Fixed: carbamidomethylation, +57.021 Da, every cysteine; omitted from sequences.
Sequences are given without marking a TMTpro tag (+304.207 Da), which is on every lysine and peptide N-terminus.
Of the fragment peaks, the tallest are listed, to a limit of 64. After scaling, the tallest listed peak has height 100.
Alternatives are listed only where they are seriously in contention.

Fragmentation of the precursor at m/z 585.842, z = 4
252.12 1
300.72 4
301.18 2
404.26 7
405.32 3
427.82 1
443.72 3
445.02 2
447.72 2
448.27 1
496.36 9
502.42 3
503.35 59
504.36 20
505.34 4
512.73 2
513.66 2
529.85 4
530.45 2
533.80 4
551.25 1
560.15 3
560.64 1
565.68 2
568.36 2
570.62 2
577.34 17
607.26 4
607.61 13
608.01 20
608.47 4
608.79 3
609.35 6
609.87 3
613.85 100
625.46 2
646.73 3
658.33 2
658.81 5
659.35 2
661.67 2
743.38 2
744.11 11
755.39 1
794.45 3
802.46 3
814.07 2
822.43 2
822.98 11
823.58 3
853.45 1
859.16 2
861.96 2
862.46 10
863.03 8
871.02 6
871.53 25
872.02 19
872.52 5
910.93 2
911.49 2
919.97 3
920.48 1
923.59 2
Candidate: VVPPGTGIVHQVNIEHLAR
How sure: 0.99
Not ruled out: none
Mods: only the fixed ones | Molecular formula: C99[13C]7H175N29[15N]2O28 | Bond coverage: 6 of 18 | Precursor neutral mass: 2339.339 Da
Matched peaks: b1 (404.26) | b1 M+1 (405.32) | y4 (496.36) | b2 (503.35) | b2 M+1 (504.36) | y13^2 (743.38) | y15^2 (822.43) | y16-17^2 or y16-18^2 (862.46) | y16^2 (871.02)

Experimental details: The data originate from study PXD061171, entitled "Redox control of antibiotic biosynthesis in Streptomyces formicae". Sample organism: Streptomyces formicae. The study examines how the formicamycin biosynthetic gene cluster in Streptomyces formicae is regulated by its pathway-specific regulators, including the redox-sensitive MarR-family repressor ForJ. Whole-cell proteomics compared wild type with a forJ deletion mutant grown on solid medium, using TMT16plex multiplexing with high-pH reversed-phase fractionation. Conditions of this sample: material: whole-cell biomass; medium: SFM agar; time: 5 days growth. Protease for the digest: trypsin. Fragmentation by CID; spectra measured on Orbitrap Eclipse. Fragment tolerance: 0.5 m/z.